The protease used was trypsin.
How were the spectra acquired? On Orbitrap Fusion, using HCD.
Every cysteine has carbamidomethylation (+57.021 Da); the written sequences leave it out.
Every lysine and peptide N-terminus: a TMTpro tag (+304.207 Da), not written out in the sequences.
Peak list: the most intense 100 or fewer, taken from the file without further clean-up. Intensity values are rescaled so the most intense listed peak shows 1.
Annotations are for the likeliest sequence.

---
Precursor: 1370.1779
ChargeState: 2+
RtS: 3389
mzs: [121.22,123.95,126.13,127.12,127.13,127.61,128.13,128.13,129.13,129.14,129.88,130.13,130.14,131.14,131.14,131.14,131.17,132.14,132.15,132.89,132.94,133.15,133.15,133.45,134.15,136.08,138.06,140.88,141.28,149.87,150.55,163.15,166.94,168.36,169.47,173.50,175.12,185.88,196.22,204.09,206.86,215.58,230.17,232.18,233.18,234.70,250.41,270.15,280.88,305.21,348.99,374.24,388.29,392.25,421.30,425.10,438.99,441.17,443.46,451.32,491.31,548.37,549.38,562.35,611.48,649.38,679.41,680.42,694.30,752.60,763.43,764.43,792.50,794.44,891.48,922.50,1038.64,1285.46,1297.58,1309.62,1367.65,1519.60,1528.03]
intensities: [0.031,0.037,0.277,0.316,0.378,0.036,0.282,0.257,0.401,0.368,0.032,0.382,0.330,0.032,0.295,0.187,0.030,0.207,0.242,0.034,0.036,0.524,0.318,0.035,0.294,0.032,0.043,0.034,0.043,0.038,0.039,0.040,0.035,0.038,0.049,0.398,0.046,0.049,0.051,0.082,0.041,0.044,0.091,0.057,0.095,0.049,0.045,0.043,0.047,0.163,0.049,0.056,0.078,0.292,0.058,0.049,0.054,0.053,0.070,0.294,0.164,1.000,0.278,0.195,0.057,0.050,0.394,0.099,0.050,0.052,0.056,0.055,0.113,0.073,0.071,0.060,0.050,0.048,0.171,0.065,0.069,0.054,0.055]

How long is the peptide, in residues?
Number of residues: 19.

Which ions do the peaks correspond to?
ion	m/z
reporter	126.13
reporter	127.12
reporter	127.13
reporter	128.13
reporter	128.13
reporter	129.13
reporter	129.14
reporter	130.13
reporter	130.14
reporter	131.14
reporter	131.14
reporter	131.14
reporter	132.14
reporter	132.15
reporter	133.15
reporter	133.15
reporter	134.15
Imm-Y	136.08
intact tag	305.21
b1	392.25
y1	451.32
b2	491.31
y2	548.37
y2 isotope	549.38
b3	562.35
b4	649.38
y3	679.41
y3 isotope	680.42
b5	763.43
b5 isotope	764.43
y4	794.44
b6	891.48
y5	922.50
b10	1367.65

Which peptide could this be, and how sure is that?
SVASNQSEMEYSSLQDMPK
Reliability: 99%
Lower-ranked matches: nothing close